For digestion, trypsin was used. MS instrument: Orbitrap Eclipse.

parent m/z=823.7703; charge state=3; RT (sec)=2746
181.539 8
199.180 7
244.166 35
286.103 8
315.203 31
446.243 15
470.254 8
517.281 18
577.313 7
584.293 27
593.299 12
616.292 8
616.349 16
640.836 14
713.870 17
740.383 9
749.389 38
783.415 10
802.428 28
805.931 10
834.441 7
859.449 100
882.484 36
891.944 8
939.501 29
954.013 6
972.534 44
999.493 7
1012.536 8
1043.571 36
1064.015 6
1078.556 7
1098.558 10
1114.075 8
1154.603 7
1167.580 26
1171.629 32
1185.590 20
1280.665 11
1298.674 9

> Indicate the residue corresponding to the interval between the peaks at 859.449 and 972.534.
The step is 113.085; leucine or isoleucine (L/I) has residue mass 113.084 and matches it.

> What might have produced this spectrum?
1) LFNHLSAVSESIQALGWVAMAPK	almost certain

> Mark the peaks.
mz,ion
244.166,y2
315.203,y3
446.243,y4
517.281,y5
616.349,y6
802.428,y7
859.449,y8
972.534,y9
1043.571,y10
1171.629,y11
783.415,b7
882.484,b8
1098.558,b10
1185.590,b11
593.299,b11^2+
1298.674,b12
713.870,b13^2+
749.389,b14^2+
805.931,b15^2+
834.441,b16^2+
1012.536,b19^2+
1154.603,y11-NH3
1167.580,b11-H2O
584.293,b11-H2O^2+
1280.665,b12-H2O
640.836,b12-H2O^2+
740.383,b14-H2O^2+

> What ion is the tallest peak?
Peak at m/z 859.449, assigned y8: the last 8 residues (GWVAMAPK), charge 1+.